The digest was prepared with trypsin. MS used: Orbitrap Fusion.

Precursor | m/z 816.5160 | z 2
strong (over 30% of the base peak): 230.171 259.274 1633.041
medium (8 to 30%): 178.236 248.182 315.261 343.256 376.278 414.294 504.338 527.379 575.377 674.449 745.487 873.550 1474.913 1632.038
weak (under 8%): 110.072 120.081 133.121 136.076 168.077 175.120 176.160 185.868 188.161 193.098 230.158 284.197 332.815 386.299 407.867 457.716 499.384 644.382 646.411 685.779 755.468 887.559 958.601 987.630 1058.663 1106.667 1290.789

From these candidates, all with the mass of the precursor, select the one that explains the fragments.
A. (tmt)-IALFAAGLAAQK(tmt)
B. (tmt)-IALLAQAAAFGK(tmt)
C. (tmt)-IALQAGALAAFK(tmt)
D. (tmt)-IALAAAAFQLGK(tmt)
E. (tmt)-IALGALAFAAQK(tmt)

A; (tmt)-IALFAAGLAAQK(tmt).

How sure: 0.99
Peak labels: 230.171 is tag ion | 1633.041 is p 13C | 1632.038 is p | 527.379 is b3 | 414.294 is b2 | 343.256 is b1 | 315.261 is a1 | 674.449 is b4 | 376.278 is y1 | 745.487 is b5 | 873.550 is b7 | 504.338 is y2 | 575.377 is y3 | 887.559 is y7 | 646.411 is y4 | 958.601 is y8 | 120.081 is imm(F) | 499.384 is a3 | 386.299 is a2